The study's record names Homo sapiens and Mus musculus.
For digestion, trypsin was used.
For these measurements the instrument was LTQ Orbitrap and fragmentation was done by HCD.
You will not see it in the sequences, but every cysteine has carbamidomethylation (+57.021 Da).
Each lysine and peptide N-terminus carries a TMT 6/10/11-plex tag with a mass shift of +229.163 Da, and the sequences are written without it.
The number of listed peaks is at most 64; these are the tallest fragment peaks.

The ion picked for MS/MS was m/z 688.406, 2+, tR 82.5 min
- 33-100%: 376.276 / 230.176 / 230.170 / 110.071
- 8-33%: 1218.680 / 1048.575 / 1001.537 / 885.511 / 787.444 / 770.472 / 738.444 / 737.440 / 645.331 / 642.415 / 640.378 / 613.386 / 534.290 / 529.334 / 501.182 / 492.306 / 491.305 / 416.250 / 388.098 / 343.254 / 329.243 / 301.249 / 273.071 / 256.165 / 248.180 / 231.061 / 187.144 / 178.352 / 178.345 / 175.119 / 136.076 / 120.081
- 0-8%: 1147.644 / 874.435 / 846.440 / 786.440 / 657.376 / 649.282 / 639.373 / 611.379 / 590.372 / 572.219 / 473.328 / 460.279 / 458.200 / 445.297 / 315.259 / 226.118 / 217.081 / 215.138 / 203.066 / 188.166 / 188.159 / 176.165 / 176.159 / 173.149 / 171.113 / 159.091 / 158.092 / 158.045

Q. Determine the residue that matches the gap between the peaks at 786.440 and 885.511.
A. A residue mass of 99.068, that of valine (V), matches the observed gap of 99.071.

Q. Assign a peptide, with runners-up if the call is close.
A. VYFFVDK (high)

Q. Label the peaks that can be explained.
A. 230.170 (cleaved tag) | 376.276 (y1) | 492.306 (b2) | 329.243 (b1) | 120.081 (immonium F) | 136.076 (immonium Y) | 301.249 (a1) | 885.511 (b5) | 491.305 (y2) | 737.440 (y4) | 786.440 (b4) | 590.372 (y3) | 639.373 (b3) | 611.379 (a3)

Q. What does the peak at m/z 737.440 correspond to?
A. Ion: y4. m/z: 737.440. Corresponds to the last 4 residues (FVDK), charge 1+.

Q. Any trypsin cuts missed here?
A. No, none.

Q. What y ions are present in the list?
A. y1, y2, y3 and y4.

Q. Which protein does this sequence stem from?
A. Macrophage metalloelastase (Mmp12, P34960, Mus musculus), residues 396 to 402.